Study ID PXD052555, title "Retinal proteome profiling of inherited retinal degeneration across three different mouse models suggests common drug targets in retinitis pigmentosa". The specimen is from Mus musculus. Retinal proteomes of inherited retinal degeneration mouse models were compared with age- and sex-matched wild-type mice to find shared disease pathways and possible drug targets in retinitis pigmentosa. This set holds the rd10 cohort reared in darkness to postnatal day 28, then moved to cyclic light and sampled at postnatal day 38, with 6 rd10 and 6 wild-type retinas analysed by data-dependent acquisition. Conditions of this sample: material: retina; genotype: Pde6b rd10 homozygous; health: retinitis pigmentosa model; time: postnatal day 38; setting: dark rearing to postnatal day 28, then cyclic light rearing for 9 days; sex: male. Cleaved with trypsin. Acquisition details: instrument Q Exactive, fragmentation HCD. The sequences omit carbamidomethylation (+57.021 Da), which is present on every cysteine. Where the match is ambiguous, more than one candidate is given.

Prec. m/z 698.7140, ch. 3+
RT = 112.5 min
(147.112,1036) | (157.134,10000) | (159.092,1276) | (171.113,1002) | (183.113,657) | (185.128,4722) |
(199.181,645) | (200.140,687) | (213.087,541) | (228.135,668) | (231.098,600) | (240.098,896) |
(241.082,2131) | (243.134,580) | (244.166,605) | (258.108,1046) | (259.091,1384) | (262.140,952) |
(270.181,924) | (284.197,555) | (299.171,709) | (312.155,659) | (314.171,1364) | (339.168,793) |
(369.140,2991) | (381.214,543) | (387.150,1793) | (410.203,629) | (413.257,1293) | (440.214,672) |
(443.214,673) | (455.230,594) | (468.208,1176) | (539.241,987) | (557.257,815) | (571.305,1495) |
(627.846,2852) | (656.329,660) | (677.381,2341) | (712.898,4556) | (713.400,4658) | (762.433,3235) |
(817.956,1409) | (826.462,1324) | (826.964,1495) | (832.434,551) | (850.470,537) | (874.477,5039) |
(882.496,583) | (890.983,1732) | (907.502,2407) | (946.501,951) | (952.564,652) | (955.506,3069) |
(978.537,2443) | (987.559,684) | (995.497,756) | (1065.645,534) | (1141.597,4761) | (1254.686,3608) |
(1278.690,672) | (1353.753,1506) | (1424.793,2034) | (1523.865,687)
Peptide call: AIEEQVAVIYAGVRGYLDK [firm, 99%]
Mods: none | Calculated mass: 2093.1157 Da | Mass error: +2.1 ppm | Intensity explained: 79% | Bonds covered: 13 of 18 | Precursor neutral mass: 2093.120 Da
Peak annotations: y1 (147.112) | a2 (157.134) | int. VA (171.113) | b2 (185.128) | int. QV-CO (200.140) | int. QV (228.135) | int. EE-CO (231.098) | int. EQ-H2O (240.098) | int. EE-H2O (241.082) | int. IE (243.134) | int. EQ (258.108) | int. EE (259.091) | y2 (262.140) | int. VAV (270.181) | int. AVI (284.197) | int. QVA (299.171) | b3 (314.171) | int. EEQ-H2O (369.140) | int. EEQ (387.150) | b4 (443.214) | y10++ (571.305) | y11++ (627.846) | y12++ (677.381) | y13++ (712.898) | y13++ iso1 (713.400) | y14++ (762.433) | y15-NH3++ (817.956) | y15++ (826.462) | y15++ iso1 (826.964) | y7 (850.470) | y16++ (890.983) | y8 (907.502) | y17-H2O++ (946.501) | y17++ (955.506) | y9 (978.537) | y10 (1141.597) | y11 (1254.686) | y12 (1353.753) | y13 (1424.793) | y14 (1523.865)